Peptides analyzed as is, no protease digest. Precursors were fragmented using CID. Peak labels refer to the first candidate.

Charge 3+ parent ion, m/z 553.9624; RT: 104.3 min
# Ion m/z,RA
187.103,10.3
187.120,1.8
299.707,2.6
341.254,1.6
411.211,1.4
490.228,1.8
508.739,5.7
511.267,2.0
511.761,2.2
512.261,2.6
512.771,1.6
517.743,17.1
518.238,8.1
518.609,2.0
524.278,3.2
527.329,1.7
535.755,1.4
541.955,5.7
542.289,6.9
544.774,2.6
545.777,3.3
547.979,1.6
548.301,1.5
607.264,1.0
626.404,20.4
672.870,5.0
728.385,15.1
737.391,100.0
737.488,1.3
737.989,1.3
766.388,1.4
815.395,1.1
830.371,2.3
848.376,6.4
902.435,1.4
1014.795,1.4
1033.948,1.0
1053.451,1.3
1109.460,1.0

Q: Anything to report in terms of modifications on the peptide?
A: No, none to report.

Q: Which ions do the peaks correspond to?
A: 341.254 -> b3; 508.739 -> y10-H2O^2; 511.267 -> y14^3; 517.743 -> y10^2; 527.329 -> b4; 607.264 -> y6; 626.404 -> b5; 672.870 -> b12^2; 728.385 -> b13-H2O^2; 737.391 -> b13^2; 766.388 -> y14^2

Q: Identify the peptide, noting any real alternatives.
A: KLVWVPSDKSGFEPA (0.99)